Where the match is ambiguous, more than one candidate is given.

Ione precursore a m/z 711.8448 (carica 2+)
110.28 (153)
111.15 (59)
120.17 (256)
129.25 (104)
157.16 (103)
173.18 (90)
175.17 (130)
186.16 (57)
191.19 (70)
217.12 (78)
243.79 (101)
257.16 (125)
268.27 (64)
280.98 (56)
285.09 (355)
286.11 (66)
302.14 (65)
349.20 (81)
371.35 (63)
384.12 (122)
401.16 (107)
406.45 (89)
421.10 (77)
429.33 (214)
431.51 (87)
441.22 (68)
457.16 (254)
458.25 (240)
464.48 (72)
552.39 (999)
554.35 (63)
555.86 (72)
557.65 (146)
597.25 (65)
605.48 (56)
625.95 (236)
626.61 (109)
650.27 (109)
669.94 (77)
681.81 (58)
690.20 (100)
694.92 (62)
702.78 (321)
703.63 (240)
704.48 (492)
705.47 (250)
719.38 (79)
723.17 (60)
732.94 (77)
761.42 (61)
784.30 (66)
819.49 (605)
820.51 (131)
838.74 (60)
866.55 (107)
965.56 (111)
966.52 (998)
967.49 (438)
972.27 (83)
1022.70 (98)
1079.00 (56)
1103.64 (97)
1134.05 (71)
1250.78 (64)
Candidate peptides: {"ATFHFDFVGPER": 0.99}
Theoretical neutral mass: 1421.6728 Da | Precursor mass error: +1.6 ppm | Bond coverage: 9 of 11 | Source protein: ATP synthase epsilon chain (atpC, A0A1S1P610) | Species: Methylorubrum extorquens | Precursor neutral mass: 1421.675 Da
Identified fragments: 110.28 (imm. H), 120.17 (imm. F), 157.16 (y1-H2O), 173.18 (b2), 175.17 (y1), 302.14 (b3-H2O), 401.16 (y3), 429.33 (a4), 441.22 (y4-NH3), 457.16 (b4), 552.39 (y9++), 625.95 (y10++), 702.78 (prec-H2O++), 704.48 (y6), 705.47 (y6 13C), 719.38 (b6), 819.49 (y7), 820.51 (y7 13C), 866.55 (b7), 965.56 (b8), 966.52 (y8), 967.49 (y8 13C), 1103.64 (y9), 1250.78 (y10)

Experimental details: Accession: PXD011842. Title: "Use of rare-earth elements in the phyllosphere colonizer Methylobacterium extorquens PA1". Organism: Methylorubrum extorquens PA1. Sample conditions: strain: PA1; material: bacterial cells. Proteins were subjected to digestion with trypsin. How were the spectra acquired? On Orbitrap Fusion, using HCD. Fragment m/z values are accurate only to about 0.5.